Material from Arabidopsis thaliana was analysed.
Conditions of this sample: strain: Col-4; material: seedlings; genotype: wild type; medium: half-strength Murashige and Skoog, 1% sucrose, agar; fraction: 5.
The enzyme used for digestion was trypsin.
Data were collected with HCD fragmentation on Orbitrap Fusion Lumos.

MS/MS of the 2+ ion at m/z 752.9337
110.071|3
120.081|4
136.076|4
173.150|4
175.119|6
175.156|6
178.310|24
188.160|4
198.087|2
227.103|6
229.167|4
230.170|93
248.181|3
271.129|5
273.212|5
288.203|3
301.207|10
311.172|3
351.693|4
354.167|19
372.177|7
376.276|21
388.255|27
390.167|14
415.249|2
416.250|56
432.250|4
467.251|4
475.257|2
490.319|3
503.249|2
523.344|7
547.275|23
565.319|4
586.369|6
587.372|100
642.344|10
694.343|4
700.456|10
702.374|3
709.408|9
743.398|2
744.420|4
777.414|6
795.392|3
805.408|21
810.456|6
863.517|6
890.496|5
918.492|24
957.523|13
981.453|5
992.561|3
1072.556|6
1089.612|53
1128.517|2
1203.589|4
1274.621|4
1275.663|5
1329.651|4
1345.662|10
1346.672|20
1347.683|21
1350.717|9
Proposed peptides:
* [TMT6plex]-WPEYIPNK[TMT6plex], probability 65%
* [TMT6plex]-WPEYLPNK[TMT6plex], probability 35%
These differ only by I and L, which have the same mass.
Identified fragments, assuming the first: 376.276 = y1 +K[TMT6plex]; 490.319 = y2 +N; 587.372 = y3 +P; 700.456 = y4 +I; 863.517 = y5 +Y; 992.561 = y6 +E; 1089.612 = y7 +P; 416.250 = b1 +[TMT6plex]-W; 642.344 = b3 +PE; 805.408 = b4 +Y; 918.492 = b5 +I; 388.255 = a1; 777.414 = a4; 890.496 = a5; 744.420 = p-NH3++; 227.103 = internal-PE; 390.167 = internal-PEY; 503.249 = internal-PEYI; 136.076 = immonium Y; 230.170 = tag ion
Probable co-eluting peptide: [TMT6plex]-AMDFTGEFK[TMT6plex], charge 2, m/z 752.40; its peaks: 432.250 = b2; 523.344 = y2; 547.275 = b3; 694.343 = b4; 709.408 = y4; 795.392 = b5; 810.456 = y5; 957.523 = y6; 981.453 = b7; 1072.556 = y7; 1128.517 = b8; 1203.589 = y8